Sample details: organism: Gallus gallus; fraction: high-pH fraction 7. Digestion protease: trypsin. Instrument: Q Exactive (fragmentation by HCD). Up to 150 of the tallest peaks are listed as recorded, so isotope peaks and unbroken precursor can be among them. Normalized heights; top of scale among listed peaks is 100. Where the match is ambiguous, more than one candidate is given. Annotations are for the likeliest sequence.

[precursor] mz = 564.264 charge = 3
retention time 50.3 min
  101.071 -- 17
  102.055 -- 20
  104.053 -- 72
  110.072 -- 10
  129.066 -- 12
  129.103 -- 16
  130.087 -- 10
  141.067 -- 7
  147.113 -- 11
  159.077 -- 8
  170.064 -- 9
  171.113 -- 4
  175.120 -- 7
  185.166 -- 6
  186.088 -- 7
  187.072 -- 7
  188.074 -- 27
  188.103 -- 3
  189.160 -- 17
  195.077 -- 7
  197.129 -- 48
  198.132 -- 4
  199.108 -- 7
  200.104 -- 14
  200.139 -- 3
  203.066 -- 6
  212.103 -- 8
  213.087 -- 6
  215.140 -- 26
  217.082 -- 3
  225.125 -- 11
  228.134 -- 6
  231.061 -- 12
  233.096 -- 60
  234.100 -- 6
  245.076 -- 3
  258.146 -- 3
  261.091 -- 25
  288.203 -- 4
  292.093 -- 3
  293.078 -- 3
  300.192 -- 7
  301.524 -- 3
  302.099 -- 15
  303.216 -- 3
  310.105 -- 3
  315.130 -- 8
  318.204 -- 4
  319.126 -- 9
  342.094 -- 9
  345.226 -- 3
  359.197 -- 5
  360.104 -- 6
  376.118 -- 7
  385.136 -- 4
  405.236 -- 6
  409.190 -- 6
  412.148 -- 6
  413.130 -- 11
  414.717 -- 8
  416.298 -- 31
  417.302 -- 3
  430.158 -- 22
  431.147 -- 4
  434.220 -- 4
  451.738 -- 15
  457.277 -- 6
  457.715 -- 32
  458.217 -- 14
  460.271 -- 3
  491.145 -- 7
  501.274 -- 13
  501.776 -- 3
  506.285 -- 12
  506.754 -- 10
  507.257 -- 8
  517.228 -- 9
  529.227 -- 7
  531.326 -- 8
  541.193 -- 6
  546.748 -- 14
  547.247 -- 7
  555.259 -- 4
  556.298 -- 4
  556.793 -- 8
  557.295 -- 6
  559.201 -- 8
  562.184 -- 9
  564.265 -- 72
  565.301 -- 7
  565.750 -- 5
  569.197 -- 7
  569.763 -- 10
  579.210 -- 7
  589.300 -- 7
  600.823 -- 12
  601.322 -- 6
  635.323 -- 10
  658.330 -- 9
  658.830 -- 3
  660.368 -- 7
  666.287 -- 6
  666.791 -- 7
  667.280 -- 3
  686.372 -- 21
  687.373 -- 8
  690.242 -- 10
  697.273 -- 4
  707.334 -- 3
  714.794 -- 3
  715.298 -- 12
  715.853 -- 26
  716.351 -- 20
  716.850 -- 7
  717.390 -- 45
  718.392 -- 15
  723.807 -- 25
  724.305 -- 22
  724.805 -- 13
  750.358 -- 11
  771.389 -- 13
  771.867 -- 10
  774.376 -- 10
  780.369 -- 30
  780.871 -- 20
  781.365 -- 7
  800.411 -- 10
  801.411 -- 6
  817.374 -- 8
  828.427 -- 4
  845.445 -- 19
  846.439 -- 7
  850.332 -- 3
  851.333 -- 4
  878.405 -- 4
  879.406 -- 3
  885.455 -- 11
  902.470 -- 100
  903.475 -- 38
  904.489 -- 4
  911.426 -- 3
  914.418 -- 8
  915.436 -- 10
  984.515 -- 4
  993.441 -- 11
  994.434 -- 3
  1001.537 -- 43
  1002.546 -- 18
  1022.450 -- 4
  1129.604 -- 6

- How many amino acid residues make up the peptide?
  Number of residues: 15.

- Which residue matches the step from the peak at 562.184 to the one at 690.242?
  With a residue mass of 128.059, glutamine (Q) matches the gap of 128.058.

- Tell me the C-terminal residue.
  K = lysine.

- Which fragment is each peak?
  imm. Q at 101.071, imm. E at 102.055, imm. M at 104.053, y1-H2O at 129.103, y1-NH3 at 130.087, y1 at 147.113, internal DA-CO at 159.077, internal GQ at 186.088, internal DA at 187.072, internal AQ at 200.104, y3-NH3(2+) at 200.139, internal DD-CO at 203.066, internal ED-CO at 217.082, internal QV at 228.134, internal DD at 231.061, a2 at 233.096, a2 M+1 at 234.100, internal ED at 245.076, b2 at 261.091, internal DDA at 302.099, y2 at 303.216, internal DAQ at 315.130, internal EDD-H2O at 342.094, y6(2+) at 359.197, internal EDD at 360.104, b3 at 376.118, y7-NH3(2+) at 414.717, y3 at 416.298, y3 M+1 at 417.302, internal DDAQ at 430.158, y8(2+) at 451.738, b4 at 491.145, y9(2+) at 501.274, y9(2+) M+1 at 501.776, y4 at 531.326, y10-H2O(2+) at 556.298, y10-NH3(2+) at 556.793, y10-NH3(2+) M+1 at 557.295, b5 at 562.184, p(3+) at 564.265, y11(2+) at 600.823, y11(2+) M+1 at 601.322, y12(2+) at 658.330, y12(2+) M+1 at 658.830, y5 at 660.368, b6 at 690.242, y13-NH3(2+) at 707.334, y13(2+) at 715.853, y13(2+) M+1 at 716.351, y13(2+) M+2 at 716.850, y6 at 717.390, y6 M+1 at 718.392, y14(2+) at 780.369, y14(2+) M+1 at 780.871, y7-NH3 at 828.427, y7 at 845.445, y8 at 902.470, y8 M+1 at 903.475, y9-NH3 at 984.515, y9 at 1001.537, y9 M+1 at 1002.546, y10 at 1129.604

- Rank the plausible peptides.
  MEDDAQVGQGEDLRK
Estimated confidence: 0.99

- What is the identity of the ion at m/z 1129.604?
  The ion at m/z 1129.604 is y10, corresponding to the last 10 residues (QVGQGEDLRK), charge 1+.

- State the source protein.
  Headcase protein homolog (HECA, Q9UBI9, Homo sapiens), residues 368 to 382 (not unique: other genes encoding it, 3).

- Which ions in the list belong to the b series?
  b2, b3, b4, b5 and b6.